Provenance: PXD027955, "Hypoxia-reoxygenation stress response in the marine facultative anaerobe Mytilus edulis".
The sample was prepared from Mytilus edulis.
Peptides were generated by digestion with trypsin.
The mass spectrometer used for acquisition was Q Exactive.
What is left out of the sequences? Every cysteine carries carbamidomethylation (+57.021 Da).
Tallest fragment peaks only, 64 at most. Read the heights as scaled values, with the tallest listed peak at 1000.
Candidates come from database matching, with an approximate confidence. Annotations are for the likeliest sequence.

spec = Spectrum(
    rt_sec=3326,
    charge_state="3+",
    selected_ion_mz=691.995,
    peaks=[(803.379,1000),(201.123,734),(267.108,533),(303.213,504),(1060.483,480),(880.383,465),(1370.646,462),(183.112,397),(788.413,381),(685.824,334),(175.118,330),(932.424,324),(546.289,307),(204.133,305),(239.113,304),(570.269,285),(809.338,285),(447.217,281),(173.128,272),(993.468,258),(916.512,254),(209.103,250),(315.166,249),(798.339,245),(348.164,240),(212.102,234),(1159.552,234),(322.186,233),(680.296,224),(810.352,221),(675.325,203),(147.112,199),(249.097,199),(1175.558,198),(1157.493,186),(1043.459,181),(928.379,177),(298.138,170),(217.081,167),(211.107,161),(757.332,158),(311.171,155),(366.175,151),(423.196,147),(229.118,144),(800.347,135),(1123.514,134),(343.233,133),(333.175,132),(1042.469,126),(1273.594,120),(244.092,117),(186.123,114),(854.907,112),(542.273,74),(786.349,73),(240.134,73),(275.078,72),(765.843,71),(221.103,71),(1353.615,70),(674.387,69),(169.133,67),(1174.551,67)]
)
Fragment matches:
147.112	y1
204.133	y2
333.175	y3
447.217	y4
546.289	y5
675.325	y6
788.413	y7
916.512	y8
854.907	y15 2+
267.108	b2
366.175	b3
423.196	b4
212.102	b4 2+
570.269	b5
928.379	b8
186.123	y2-H2O
315.166	y3-H2O
249.097	b2-H2O
348.164	b3-H2O
239.113	a2
542.273	a5
Candidate: HEVGFQDDTQ(deam)KIEVNEGK
Chance of being right: 80%
Could also be: HEVGFQDDTQKIEVNEGK as its M+1 isotope, 15%
Deamidation and a 13C precursor both add about 1 Da.
Measured neutral mass: 2072.963 Da